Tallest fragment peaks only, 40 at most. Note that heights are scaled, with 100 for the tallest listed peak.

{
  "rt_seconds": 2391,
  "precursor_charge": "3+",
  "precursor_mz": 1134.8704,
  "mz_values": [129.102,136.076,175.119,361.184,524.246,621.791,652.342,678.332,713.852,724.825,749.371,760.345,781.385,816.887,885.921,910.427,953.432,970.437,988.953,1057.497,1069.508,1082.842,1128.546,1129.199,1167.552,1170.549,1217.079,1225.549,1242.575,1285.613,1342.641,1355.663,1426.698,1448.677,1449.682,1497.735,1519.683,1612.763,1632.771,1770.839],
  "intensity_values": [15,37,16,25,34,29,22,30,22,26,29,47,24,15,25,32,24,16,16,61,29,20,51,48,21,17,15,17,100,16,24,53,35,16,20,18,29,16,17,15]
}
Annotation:
m/z 175.119: y_1 +R
m/z 361.184: y_3 +GE
m/z 524.246: y_4 +Y
m/z 652.342: y_5 +K
m/z 781.385: y_6 +E
m/z 910.427: y_7 +E
m/z 1057.497: y_8 +F
m/z 1242.575: y_10 +NA
m/z 621.791: y_10^2
m/z 1355.663: y_11 +L
m/z 678.332: y_11^2
m/z 1426.698: y_12 +A
m/z 713.852: y_12^2
m/z 1497.735: y_13 +A
m/z 749.371: y_13^2
m/z 1612.763: y_14 +D
m/z 1770.839: y_16 +SA
m/z 885.921: y_16^2
m/z 1167.552: y_21^2
m/z 1217.079: y_22^2 +V
m/z 1285.613: y_23^2 +H
m/z 1342.641: y_24^2 +N
m/z 1082.842: y_29^3
m/z 970.437: b_9
m/z 1069.508: b_10 +V
m/z 1170.549: b_11 +T
m/z 724.825: b_13^2 +YD
m/z 1519.683: b_14 +A
m/z 760.345: b_14^2
m/z 1632.771: b_15 +I
m/z 816.887: b_15^2
m/z 953.432: b_18^2 +SAD
m/z 988.953: b_19^2 +A
m/z 1225.549: y_10-17
m/z 129.102: a_2
m/z 1129.199: p-17^3
m/z 136.076: immonium Y
Leading candidate: GVYGENVNHVTYDAISADAALNAFEEKYGER, probability 0.99
Modified residues: none; Error: +2.7 ppm; Matched intensity: 92%; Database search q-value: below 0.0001; Neutral mass: 3401.589 Da; Residues the ladder does not order: G1-V2, Y3-V7, Y12-D13, S16-A17, N22-A23, G29-E30

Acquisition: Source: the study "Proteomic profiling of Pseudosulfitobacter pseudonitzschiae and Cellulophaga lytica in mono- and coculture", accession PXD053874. Organisms in this study: Cellulophaga lytica and Pseudosulfitobacter pseudonitzschiae. Protein cleavage by trypsin. Mass spectrometer: Orbitrap Exploris 480. Fragmentation method: HCD.